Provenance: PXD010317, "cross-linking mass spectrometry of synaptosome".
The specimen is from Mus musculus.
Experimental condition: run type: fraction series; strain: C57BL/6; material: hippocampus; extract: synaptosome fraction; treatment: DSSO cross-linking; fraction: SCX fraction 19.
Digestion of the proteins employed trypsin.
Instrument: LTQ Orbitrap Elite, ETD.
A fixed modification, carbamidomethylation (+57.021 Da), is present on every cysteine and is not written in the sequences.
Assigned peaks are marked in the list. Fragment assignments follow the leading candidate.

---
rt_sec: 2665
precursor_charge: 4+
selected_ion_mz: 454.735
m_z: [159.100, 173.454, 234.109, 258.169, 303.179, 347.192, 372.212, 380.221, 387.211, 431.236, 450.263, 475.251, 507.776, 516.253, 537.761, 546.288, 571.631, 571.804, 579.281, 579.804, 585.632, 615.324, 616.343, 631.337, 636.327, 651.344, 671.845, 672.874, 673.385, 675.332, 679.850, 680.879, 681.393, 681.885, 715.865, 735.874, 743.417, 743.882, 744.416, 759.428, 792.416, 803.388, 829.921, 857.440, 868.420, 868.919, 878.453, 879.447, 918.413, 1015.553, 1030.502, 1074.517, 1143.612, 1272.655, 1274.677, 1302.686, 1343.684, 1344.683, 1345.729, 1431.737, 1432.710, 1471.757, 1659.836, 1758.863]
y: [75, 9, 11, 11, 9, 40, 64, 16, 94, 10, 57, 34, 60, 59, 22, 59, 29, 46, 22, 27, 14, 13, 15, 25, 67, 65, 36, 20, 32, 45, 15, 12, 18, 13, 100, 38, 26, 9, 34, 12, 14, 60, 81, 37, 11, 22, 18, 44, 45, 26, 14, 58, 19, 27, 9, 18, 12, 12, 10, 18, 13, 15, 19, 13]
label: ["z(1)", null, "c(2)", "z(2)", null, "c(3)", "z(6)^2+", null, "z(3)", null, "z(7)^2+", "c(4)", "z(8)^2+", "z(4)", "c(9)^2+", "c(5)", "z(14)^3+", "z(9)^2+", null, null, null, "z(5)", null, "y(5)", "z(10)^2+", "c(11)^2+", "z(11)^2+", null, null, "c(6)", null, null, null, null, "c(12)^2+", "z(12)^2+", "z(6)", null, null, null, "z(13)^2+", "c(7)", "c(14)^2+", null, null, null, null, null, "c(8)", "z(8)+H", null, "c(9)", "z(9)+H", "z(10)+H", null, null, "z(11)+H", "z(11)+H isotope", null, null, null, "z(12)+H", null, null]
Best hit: SEIQAEQDRKVEEVR
Posterior probability: 99%
Chemical formula: C74H126N24O29
Calculated mass: 1814.9123 Da
Matched intensity: 73%
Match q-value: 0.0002
Protein match: MICOS complex subunit Mic60 (Immt, Q8CAQ8)
Species: Mus musculus
Residues the ladder does not order: none